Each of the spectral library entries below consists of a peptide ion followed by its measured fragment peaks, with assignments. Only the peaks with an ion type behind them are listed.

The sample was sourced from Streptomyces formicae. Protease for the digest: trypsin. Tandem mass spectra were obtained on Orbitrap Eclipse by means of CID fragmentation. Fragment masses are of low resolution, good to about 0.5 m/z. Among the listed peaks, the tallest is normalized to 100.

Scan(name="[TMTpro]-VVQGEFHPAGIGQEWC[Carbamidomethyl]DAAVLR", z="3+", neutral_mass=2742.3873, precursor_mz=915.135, moz=[529.35,635.35,663.83,720.86,812.85,817.46,818.48,821.85,877.92,964.51,965.52,990.45,1073.54,1101.60,1102.52,1108.43,1171.02,1179.50,1304.52,1474.71,1475.66,1642.80], i=[40.3,23.9,21.4,23.7,17.7,61.9,21.3,56.8,17.6,100.0,35.0,23.1,16.2,69.2,48.9,44.7,14.8,16.3,39.4,18.2,18.0,49.8], label=["y5","b9^2","b10^2","b11^2","b13^2 or y15-H2O^2","b5","b5 M+1","y15^2","b14^2","b6","b6 M+1","y8","a7","b7","b7 M+1","b17^2","y21^2","b19^2","y11","y13","y13 M+1","y15"])
P(correct): 99%